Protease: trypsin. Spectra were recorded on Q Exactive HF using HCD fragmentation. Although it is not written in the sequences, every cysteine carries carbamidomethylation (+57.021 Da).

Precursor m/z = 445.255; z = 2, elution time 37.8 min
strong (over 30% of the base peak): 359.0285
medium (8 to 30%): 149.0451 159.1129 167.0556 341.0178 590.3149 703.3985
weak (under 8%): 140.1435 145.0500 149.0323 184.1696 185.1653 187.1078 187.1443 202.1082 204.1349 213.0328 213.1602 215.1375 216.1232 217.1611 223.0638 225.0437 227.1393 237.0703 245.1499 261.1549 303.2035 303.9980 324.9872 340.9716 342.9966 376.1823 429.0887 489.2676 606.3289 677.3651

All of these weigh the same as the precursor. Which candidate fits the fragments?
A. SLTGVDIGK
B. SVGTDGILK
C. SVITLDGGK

Chosen: C (SVITLDGGK).

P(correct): 99%
What each peak is:
* 204.1349 = y2
* 261.1549 = y3
* 376.1823 = y4
* 489.2676 = y5
* 590.3149 = y6
* 703.3985 = y7
* 187.1078 = b2
* 159.1129 = a2